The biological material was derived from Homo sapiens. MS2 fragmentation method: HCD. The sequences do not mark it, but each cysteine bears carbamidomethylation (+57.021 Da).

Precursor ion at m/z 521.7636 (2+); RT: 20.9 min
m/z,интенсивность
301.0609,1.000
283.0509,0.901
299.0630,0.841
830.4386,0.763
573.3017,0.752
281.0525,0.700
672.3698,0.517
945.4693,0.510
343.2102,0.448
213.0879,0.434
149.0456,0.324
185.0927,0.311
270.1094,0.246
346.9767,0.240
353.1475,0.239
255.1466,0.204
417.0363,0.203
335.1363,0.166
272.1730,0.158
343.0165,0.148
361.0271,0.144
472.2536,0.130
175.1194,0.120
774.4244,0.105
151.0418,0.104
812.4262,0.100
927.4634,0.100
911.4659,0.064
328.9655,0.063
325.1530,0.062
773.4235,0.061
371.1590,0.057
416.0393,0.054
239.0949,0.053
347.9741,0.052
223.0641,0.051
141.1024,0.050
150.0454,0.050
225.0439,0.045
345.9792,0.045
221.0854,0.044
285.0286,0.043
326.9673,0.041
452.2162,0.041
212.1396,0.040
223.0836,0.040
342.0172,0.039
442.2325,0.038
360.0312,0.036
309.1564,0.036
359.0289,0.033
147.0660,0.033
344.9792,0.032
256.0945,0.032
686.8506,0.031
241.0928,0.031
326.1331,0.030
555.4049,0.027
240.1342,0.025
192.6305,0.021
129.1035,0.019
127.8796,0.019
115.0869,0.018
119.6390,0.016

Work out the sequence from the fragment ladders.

Taking the precursor at m/z 521.7636 with its charge of 2+, we get a neutral mass of 1041.513 Da.

In the y series, reading runs from the C-terminus and begins at water plus a proton (19.018):
y1 175.1194: +156.1016 = R
y2 272.1730: +97.0536 = P
y3 343.2102: +71.0372 = A
y4 472.2536: +129.0434 = E
y5 573.3017: +101.0481 = T
y6 672.3698: +99.0681 = V
y7 773.4235: +101.0537 = T
y8 830.4386: +57.0151 = G
y9 945.4693: +115.0307 = D
Spacing between the final y ion and MH+: 97.05 = P

Here is the b series, read from the N-terminus and starting from a proton (1.007):
b2 213.0879: +212.0806 = a gap that fits D + P (order open)
b3 270.1094: +57.0215 = G
b4 371.1590: +101.0496 = T

PDGTVTEAPR is the matched peptide, and its calculated mass is 1041.509 Da.

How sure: 0.99
Fragment matches: y1 175.1194 | a2 185.0927 | b2 213.0879 | y2-NH3 255.1466 | b3 270.1094 | y2 272.1730 | y3 343.2102 | b4-H2O 353.1475 | b4 371.1590 | b5-H2O 452.2162 | y4 472.2536 | y5 573.3017 | y6 672.3698 | y7 773.4235 | y8-H2O 812.4262 | y8 830.4386 | y9-H2O 927.4634 | y9 945.4693